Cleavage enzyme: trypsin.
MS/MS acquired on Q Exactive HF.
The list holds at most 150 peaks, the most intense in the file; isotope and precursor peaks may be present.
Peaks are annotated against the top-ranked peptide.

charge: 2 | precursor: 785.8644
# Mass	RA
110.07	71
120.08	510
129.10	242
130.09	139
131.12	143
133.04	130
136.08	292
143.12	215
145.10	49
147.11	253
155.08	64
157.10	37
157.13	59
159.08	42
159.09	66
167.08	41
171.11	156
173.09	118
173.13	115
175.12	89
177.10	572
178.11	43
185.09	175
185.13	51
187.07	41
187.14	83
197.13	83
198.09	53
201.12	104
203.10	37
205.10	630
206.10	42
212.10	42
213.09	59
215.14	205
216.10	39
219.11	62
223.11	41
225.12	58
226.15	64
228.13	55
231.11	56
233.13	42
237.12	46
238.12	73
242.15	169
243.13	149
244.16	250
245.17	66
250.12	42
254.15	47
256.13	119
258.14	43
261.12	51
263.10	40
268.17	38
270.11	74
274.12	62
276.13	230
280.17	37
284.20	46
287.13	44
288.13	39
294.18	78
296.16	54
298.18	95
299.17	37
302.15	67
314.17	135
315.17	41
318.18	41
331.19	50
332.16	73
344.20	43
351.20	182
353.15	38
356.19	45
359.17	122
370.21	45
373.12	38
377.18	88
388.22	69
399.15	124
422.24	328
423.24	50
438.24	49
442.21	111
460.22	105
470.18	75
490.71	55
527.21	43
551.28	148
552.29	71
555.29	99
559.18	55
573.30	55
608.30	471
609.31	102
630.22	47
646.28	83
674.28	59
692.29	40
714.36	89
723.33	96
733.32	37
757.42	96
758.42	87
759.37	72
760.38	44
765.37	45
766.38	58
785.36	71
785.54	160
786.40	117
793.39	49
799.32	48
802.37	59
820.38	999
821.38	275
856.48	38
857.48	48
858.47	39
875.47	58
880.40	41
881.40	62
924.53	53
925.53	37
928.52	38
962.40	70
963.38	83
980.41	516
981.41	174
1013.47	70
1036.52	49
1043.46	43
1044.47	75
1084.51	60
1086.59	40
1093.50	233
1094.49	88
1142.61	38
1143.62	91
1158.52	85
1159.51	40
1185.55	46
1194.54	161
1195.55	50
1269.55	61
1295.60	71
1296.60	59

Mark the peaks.
147.11: y1 +K | 294.18: y2 +F | 351.20: y3 +G | 422.24: y4 +A | 551.28: y5 +E | 608.30: y6 +G | 723.33: y7 +D | 820.38: y8 +P | 980.41: y9 +C[Carbamidomethyl] | 490.71: y9^2 | 1093.50: y10 +L | 1194.54: y11 +T | 1295.60: y12 +T | 205.10: b2 +GF | 276.13: b3 +A | 377.18: b4 +T | 129.10: y1-H2O | 130.09: y1-NH3 | 802.37: y8-H2O | 962.40: y9-H2O | 359.17: b4-H2O | 460.22: b5-H2O | 573.30: b6-H2O | 177.10: a2 | 145.10: AT-CO internal | 155.08: AT-H2O internal | 159.08: GE-CO internal | 173.09: AT internal | 185.09: PD-CO internal | 187.07: GE internal | 187.14: TL-CO internal | 197.13: TL-H2O internal | 203.10: TT internal | 213.09: PD internal | 215.14: TL internal | 219.11: FA internal | 270.11: PDG internal | 373.12: C[Carbamidomethyl]PD internal | 399.15: PDGE internal | 527.21: PDGEAG internal | 120.08: imm F | 133.04: imm C(cam) | 178.11: a2 iso1 | 206.10: b2 iso1 | 552.29: y5 iso1 | 609.31: y6 iso1 | 821.38: y8 iso1 | 981.41: y9 iso1 | 1094.49: y10 iso1 | 1195.55: y11 iso1 | 1296.60: y12 iso1

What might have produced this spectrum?
1) GFATTLC[Carbamidomethyl]PDGEAGFK - 99%
Probable second peptide in the scan: GILQNYDDVYGSPK (2+, m/z 784.88): 171.11: b2 | 244.16: y2 | 284.20: b3 | 388.22: y4 | 765.37: y7 | 880.40: y8 | 1043.46: y9